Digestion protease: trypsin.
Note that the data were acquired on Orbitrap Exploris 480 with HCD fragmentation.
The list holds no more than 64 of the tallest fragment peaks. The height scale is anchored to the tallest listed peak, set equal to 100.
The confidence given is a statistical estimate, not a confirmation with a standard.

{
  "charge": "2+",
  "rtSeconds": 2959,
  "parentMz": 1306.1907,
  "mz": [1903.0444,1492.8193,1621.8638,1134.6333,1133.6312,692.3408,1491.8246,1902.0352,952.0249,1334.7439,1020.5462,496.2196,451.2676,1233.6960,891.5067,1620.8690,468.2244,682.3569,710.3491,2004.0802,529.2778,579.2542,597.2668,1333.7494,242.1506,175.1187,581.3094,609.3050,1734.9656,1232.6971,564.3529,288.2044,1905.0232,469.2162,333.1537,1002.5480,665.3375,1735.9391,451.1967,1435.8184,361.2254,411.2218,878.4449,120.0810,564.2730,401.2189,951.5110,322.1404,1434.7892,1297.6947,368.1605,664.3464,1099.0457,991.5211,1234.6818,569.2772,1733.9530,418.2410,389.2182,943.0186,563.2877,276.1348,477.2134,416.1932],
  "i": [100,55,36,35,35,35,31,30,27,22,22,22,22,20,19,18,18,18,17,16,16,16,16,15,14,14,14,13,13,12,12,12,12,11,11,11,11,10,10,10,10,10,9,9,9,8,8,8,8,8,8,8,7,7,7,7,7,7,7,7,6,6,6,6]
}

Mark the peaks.
120.0810 (imm F) | 175.1187 (y1) | 242.1506 (b3) | 276.1348 (internal-GAF) | 288.2044 (y2) | 322.1404 (internal-GYT) | 333.1537 (internal-GAFG) | 361.2254 (a4) | 368.1605 (internal-FGY) | 389.2182 (b4) | 411.2218 (internal-PALE) | 451.2676 (y3) | 564.3529 (y4) | 581.3094 (a6) | 609.3050 (b6) | 682.3569 (a7) | 692.3408 (b7-H2O) | 710.3491 (b7) | 878.4449 (b9) | 891.5067 (y7) | 943.0186 (y17-NH3++) | 951.5110 (y17++) | 991.5211 (b10) | 1002.5480 (y8-H2O) | 1020.5462 (y8) | 1133.6312 (y9) | 1134.6333 (y9 M+1) | 1232.6971 (y10) | 1297.6947 (precursor-NH3++) | 1333.7494 (y11) | 1334.7439 (y11 M+1) | 1434.7892 (y12) | 1491.8246 (y13) | 1492.8193 (y13 M+1) | 1620.8690 (y14) | 1621.8638 (y14 M+1) | 1733.9530 (y15) | 1734.9656 (y15 M+1) | 1902.0352 (y17)

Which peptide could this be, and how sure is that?
#1 IGAFGYTPALEGTTVLENNVLYLR (prob. 99%)

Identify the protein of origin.
Membrane protein insertase YidC (yidC, F0RH16, Cellulophaga lytica), residues 80 to 103.

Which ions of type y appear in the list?
y1, y2, y3, y4, y7, y8, y9, y10, y11, y12, y13, y14, y15 and y17.

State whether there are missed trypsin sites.
No, none.